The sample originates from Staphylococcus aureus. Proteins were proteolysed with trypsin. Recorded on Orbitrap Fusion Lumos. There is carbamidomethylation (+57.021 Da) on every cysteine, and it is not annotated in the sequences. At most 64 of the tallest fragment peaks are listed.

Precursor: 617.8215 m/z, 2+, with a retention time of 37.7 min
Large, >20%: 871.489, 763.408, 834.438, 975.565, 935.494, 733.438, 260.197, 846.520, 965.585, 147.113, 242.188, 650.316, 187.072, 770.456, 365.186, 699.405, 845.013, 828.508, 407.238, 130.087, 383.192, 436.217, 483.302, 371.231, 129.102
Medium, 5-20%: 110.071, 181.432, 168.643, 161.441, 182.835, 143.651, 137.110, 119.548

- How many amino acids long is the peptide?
  Residues: 11.

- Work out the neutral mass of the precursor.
  Mass (neutral) 1233.628 Da, computed as (m/z − 1.00728) × 2.

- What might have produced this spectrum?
  * EGITAIQM(+15.99)DIK | secure

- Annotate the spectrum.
    129.102 y1-H2O
  130.087 y1-NH3
  147.113 y1
  187.072 b2
  242.188 y2-H2O
  260.197 y2
  383.192 b4-H2O
  650.316 y5
  699.405 y6-CH4SO
  763.408 y6
  834.438 y7
  871.489 y8-CH4SO
  935.494 y8

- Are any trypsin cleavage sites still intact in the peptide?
  Missed cleavages: none.

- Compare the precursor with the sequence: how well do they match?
  The m/z calculates to 617.8210, so the error is +0.8 ppm.

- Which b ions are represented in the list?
  b2.